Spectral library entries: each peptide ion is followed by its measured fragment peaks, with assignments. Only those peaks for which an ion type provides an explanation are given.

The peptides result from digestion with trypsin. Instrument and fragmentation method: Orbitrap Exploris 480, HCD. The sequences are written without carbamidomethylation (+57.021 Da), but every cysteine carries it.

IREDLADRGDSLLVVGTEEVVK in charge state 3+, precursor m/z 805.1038
129.102 33 y(1)-H2O
130.086 21 y(1)-NH3
147.113 50 y(1)
201.123 5 int. SL
228.171 5 y(2)-H2O
229.118 3 int. DL
231.098 4 int. TE
246.182 34 y(2)
253.167 4 b(2)-NH3
259.093 6 int. EE
345.250 10 y(3)
417.162 4 int. GTEE
474.294 7 y(4)
514.261 17 b(4)
571.283 30 b(10)^2
671.342 6 b(12)^2
727.884 23 b(13)^2
761.403 11 y(7)
777.418 46 b(14)^2
799.100 5 prec-H2O^3
799.434 8 prec-NH3^3
800.949 4 y(15)^2
801.451 5 y(15)^2 isotope
813.407 12 b(7)
826.951 26 b(15)^2
855.461 16 b(16)^2
860.473 9 y(8)
896.981 10 b(17)-H2O^2
905.987 10 b(17)^2
950.525 7 y(18)^2
959.543 6 y(9)
970.508 29 b(18)^2
1026.026 4 b(19)-H2O^2
1035.029 100 b(19)^2
1084.564 42 b(20)^2
1134.097 19 b(21)^2
1141.560 5 b(10)
1272.742 6 y(12)
Estimated confidence: 99%